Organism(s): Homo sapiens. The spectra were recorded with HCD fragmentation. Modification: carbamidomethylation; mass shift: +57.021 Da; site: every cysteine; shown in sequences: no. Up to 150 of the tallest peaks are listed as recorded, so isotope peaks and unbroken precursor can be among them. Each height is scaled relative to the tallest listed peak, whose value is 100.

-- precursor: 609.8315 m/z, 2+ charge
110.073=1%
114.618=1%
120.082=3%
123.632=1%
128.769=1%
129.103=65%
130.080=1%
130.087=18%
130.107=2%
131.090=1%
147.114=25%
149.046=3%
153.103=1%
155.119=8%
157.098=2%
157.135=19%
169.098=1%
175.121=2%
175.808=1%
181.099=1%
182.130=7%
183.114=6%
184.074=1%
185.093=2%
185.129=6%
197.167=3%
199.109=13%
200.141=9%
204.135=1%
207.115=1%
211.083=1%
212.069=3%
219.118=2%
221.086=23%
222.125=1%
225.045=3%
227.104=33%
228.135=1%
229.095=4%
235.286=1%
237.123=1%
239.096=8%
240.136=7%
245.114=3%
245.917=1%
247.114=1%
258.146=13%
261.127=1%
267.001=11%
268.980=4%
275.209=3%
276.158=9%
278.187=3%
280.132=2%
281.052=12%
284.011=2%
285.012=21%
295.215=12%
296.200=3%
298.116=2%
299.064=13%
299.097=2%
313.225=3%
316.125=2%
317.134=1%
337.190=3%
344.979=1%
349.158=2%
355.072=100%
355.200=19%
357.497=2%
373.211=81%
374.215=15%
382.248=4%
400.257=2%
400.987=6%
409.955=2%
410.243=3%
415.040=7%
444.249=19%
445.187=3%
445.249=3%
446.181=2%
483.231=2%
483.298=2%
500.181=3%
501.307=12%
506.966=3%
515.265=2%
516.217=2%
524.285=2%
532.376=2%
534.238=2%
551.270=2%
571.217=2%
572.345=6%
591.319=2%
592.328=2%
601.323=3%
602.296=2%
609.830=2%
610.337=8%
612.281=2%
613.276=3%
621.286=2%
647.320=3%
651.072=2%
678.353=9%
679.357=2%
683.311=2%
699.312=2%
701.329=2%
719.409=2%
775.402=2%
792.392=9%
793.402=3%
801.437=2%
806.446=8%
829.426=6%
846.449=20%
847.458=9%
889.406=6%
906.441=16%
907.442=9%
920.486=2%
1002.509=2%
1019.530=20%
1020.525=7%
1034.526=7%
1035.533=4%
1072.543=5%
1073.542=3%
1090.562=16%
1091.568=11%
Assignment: KAINNSFAPEK [near certain, 99%]
Calculated mass: 1217.6404 Da
Precursor error: +6.6 ppm
Intensity explained: 58%
Backbone bonds with an ion: 10 of 10
Measured neutral mass: 1217.648 Da
Residues whose order the peaks leave open: none
Annotated peaks: 120.082 (immonium F) | 129.103 (y1-H2O) | 130.087 (y1-NH3) | 130.107 (y1-H2O iso1) | 131.090 (y1-NH3 iso1) | 147.114 (y1) | 157.135 (internal-AI-CO) | 169.098 (internal-AP) | 182.130 (b2-H2O) | 183.114 (b2-NH3) | 185.129 (internal-AI) | 199.109 (internal-PE-CO) | 200.141 (b2) | 227.104 (internal-PE) | 228.135 (internal-IN) | 229.095 (internal-NN) | 258.146 (y2-H2O) | 276.158 (y2) | 295.215 (b3-H2O) | 296.200 (b3-NH3) | 313.225 (b3) | 355.200 (y3-H2O) | 373.211 (y3) | 374.215 (y3 iso1) | 410.243 (b4-NH3) | 444.249 (y4) | 445.249 (y4 iso1) | 524.285 (b5-NH3) | 591.319 (y5) | 601.323 (precursor-NH3++) | 609.830 (precursor++) | 678.353 (y6) | 679.357 (y6 iso1) | 792.392 (y7) | 793.402 (y7 iso1) | 829.426 (b8-NH3) | 846.449 (b8) | 847.458 (b8 iso1) | 889.406 (y8-NH3) | 906.441 (y8) | 907.442 (y8 iso1) | 1002.509 (y9-NH3) | 1019.530 (y9) | 1020.525 (y9 iso1) | 1072.543 (b10) | 1073.542 (b10 iso1) | 1090.562 (y10) | 1091.568 (y10 iso1)